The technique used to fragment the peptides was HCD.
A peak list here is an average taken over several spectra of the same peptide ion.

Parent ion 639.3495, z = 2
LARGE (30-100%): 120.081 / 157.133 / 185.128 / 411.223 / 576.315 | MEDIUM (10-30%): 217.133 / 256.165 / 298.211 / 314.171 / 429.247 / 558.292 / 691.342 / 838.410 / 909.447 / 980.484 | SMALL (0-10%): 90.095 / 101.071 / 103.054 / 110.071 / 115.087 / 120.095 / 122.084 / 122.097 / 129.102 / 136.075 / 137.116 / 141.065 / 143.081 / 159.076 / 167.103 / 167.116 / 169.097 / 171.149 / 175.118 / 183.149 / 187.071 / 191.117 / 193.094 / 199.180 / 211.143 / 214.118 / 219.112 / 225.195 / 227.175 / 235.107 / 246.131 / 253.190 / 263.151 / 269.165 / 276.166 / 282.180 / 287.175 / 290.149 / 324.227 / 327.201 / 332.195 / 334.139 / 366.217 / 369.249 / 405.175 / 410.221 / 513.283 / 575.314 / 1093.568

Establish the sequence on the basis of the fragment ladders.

Converting the precursor at m/z 639.3495 (2+) to neutral mass gives 1276.684 Da.

For the y series, read from the C-terminus and start from water plus a proton (19.018):
y? 332.195: +313.177 = a stretch of undetermined residues
y? 429.247: +97.052 = P
y? 576.315: +147.068 = F
y? 691.342: +115.027 = D
y? 838.410: +147.068 = F
y? 909.447: +71.037 = A
y? 980.484: +71.037 = A
Gap between the last y ion and the whole peptide (MH+): 297.21 = a stretch of undetermined residues

Starting from a proton (1.007), the b series reads from the N-terminus:
b2 185.128: +184.121 = tentatively A + L/I, order unknown
b3 298.211: +113.083 = L/I
b4 369.249: +71.038 = A
b? 1093.568: +724.319 = a stretch of undetermined residues
MH+ minus water minus the last b ion: 166.11 = R(+10.01)

Across the two ladders, b 1093.568 to the complement of y 332.195: 147.06 = F

Partial sequence: (184.121 Da)LAAFDFPFR[+10.0083]. Leu and Ile weigh the same, so both are written L.

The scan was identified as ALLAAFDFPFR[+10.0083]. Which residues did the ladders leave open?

AL accounts for the 184.121 gap (calc. 184.121).
The whole peptide comes to 1276.684 Da, against 1276.684 measured.

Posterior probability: 0.99
Peak identities:
ion	m/z
int. AA-CO	115.087
imm F	120.081
int. AA	143.081
a2	157.133
b2-H2O	167.116
b2	185.128
int. AF-CO	191.117
int. LL-CO	199.180
int. AF	219.112
int. LL	227.175
int. LAA	256.165
int. AAF	290.149
b3	298.211
y2	332.195
int. AFD	334.139
b4	369.249
int. AAFD	405.175
y3	429.247
y4	576.315
y5	691.342
y6	838.410
y7	909.447
y8	980.484
b10	1093.568